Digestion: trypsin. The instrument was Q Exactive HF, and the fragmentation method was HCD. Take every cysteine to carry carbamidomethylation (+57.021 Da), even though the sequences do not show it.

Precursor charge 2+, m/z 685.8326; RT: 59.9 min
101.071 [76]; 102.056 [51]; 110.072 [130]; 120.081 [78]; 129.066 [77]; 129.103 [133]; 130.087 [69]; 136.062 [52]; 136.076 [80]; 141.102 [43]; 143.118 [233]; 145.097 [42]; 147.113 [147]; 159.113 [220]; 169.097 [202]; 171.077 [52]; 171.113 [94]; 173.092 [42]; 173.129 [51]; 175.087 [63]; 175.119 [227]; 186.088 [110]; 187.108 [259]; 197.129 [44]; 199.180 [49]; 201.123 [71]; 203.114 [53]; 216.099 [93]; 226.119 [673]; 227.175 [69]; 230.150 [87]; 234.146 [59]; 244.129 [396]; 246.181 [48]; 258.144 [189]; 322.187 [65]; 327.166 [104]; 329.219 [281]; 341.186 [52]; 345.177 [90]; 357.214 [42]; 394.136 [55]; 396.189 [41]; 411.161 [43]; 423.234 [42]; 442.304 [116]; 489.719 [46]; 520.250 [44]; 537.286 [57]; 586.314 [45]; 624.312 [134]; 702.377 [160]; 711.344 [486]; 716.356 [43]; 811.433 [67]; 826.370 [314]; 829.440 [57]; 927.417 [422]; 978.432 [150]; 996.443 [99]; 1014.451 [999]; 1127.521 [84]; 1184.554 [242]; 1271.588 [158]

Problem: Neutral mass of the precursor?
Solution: Subtract 1.00728 from the m/z and multiply the result by 2: 1369.651 Da.

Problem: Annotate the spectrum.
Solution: y1 +R 175.119 | y2 +F 322.187 | y3 +T 423.234 | y5 +SN 624.312 | y6 +S 711.344 | y7 +D 826.370 | y8 +T 927.417 | y9 +S 1014.451 | y11 +GL 1184.554 | y12 +S 1271.588 | b2 +VS 187.108 | b3 +G 244.129 | b4 +L 357.214 | y4-NH3 520.250 | y9-H2O 996.443 | b2-H2O 169.097 | b3-H2O 226.119 | a2 159.113 | a4 329.219 | internal GL-CO 143.118 | internal GL 171.113 | internal LS-CO 173.129 | internal LS 201.123 | internal NT 216.099 | internal SGL 258.144 | internal SGLS 345.177 | imm. F 120.081

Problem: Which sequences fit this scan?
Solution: VSGLSTDSSNTFR (confidence 0.99)

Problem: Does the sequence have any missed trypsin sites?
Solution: Missed cleavages: none.

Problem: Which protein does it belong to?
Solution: Xylosylprotein 4-beta-galactosyltransferase (sqv-3, P34548, Caenorhabditis elegans), residues 205 to 217.